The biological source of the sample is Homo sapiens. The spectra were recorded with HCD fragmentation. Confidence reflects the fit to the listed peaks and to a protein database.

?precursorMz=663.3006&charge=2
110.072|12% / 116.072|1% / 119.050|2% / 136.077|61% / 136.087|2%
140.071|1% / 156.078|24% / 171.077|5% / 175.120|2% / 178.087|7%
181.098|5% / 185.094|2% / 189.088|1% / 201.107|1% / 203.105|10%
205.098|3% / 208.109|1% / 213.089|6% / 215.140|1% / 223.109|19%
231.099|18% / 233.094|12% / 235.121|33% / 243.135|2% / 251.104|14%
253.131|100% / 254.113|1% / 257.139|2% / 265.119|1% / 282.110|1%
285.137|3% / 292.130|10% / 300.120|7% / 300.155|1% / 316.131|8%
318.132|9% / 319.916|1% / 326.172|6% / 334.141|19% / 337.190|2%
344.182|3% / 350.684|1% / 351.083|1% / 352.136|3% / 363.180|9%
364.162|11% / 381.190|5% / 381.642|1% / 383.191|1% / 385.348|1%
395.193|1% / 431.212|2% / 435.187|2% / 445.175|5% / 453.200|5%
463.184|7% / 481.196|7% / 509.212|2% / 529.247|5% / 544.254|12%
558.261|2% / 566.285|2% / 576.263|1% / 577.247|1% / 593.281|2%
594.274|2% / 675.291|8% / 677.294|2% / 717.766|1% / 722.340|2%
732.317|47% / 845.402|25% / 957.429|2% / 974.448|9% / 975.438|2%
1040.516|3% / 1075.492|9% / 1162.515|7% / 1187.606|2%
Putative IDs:
1. YSTELGMYQPH, probability 99%
Elemental formula: C59H84N14O19S | Precursor mass error: +8.2 ppm | Protein's organism: Homo sapiens | Precursor neutral mass: 1324.587 Da | Residues whose order the peaks leave open: none
Ion assignments: y2 = 253.131, immonium Y = 136.077, y6 = 732.317, y2-H2O = 235.121, y7 = 845.402, y1 = 156.078, b3-H2O = 334.141, a2 = 223.109, internal-TE = 231.099, b2 = 251.104, b2-H2O = 233.094, immonium H = 110.072, y4 = 544.254, y3-NH3 = 364.162, internal-TE-CO = 203.105, internal-YQ = 292.130, y9 = 1075.492, y3-H2O = 363.180, internal-STE = 318.132, y8 = 974.448, y5 = 675.291, internal-STE-H2O = 300.120, b4 = 481.196, b4-H2O = 463.184, y10 = 1162.515, internal-TE-H2O = 213.089, internal-TEL-H2O = 326.172, a4 = 453.200, y3 = 381.190, internal-ST-H2O = 171.077, y9-H2O++ = 529.247, internal-GMY = 352.136, internal-TEL = 344.182, internal-EL = 243.135, b5 = 594.274, a5 = 566.285, internal-ELG = 300.155, internal-ST = 189.088, internal-EL-CO = 215.140